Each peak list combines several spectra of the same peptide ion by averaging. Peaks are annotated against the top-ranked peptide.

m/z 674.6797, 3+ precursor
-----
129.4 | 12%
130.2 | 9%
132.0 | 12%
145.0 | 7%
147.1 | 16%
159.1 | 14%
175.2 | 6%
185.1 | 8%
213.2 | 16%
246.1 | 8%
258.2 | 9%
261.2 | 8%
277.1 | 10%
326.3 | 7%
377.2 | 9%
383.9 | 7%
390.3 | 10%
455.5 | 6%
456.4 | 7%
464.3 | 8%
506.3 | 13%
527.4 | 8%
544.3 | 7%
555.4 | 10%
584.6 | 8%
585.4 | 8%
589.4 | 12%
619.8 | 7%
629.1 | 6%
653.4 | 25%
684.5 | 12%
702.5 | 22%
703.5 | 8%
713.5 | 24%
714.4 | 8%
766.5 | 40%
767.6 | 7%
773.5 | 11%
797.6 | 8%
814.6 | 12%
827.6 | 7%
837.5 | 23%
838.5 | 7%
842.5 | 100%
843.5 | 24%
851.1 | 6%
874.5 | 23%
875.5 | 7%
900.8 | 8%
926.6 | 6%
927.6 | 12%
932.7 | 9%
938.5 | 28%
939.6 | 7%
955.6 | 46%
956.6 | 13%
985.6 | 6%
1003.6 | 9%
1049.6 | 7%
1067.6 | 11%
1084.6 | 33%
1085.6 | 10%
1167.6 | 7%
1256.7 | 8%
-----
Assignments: [(147.1, "y1"), (246.1, "y2"), (377.2, "y3"), (506.3, "y4"), (653.4, "y5"), (766.5, "y6"), (383.9, "y6 2+"), (837.5, "y7"), (938.5, "y8"), (1067.6, "y9"), (932.7, "y16 2+"), (159.1, "b2"), (258.2, "b3"), (527.4, "b5"), (713.5, "b7"), (842.5, "b8"), (955.6, "b9"), (1084.6, "b10"), (1256.7, "b12"), (629.1, "b12 2+"), (130.2, "y1-NH3"), (1049.6, "y9-H2O"), (1167.6, "b11-H2O"), (584.6, "b11-H2O 2+"), (814.6, "b15-H2O 2+ or a8"), (714.4, "b7 isotope"), (767.6, "y6 isotope"), (838.5, "y7 isotope"), (843.5, "b8 isotope"), (939.6, "y8 isotope"), (956.6, "b9 isotope"), (1085.6, "b10 isotope")]
Call: SAVLRADELETALM(ox)EMVK
Probability correct: 98%
Other candidates: -
Chemical formula: C85H148N22O30S2
Calculated monoisotopic mass: 2021.0173 Da
Share of listed intensity explained: 65%
Cleavages seen: 14 of 17

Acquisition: Material from Zea mays was analysed. The spectra were recorded with HCD fragmentation. Fragment masses are of low resolution, good to about 0.5 m/z.